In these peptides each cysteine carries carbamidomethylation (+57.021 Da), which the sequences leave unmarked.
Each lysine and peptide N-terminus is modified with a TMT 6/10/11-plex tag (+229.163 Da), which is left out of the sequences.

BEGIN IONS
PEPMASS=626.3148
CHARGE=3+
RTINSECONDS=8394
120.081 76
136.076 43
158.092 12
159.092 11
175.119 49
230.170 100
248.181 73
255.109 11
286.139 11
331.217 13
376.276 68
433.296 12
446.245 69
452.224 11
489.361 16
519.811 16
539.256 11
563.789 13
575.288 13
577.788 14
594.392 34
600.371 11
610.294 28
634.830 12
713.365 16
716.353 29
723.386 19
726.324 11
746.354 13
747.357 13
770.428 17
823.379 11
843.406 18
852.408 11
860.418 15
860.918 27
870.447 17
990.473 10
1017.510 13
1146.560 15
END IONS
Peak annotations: 230.170 (intact tag), 120.081 (imm F), 446.245 (b2), 175.119 (y1), 136.076 (imm Y), 716.353 (y11 2+), 610.294 (y5), 723.386 (y6), 843.406 (b5-NH3), 870.447 (y7), 713.365 (b10 2+), 1146.560 (y9), 577.788 (b7 2+), 1017.510 (y8), 331.217 (b1), 575.288 (b3), 158.092 (y1-NH3), 539.256 (y4), 452.224 (y3), 990.473 (b6-NH3)
Top candidate: TDEREFFLASYNR, 99%
PTMs: only the fixed ones
Monoisotopic mass: 1875.9318 Da
Mass error: -4.9 ppm
Matched intensity: 59%
Backbone bonds with an ion: 11 of 12
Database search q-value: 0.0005
Source protein: Tubulin--tyrosine ligase (TTL, Q8NG68)
Protein's organism: Homo sapiens
Order taken from the database: Y11-N12

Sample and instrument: Species of origin: Homo sapiens. Sample details: material: lung tissue; clinical group: never-smoker lung adenocarcinoma without EGFR or ALK alteration; extract: tryptic peptides, high-pH reversed-phase fraction, global proteome; fraction: 7. The proteins underwent trypsin digestion. The instrument in this experiment was Q Exactive; ions were fragmented by HCD.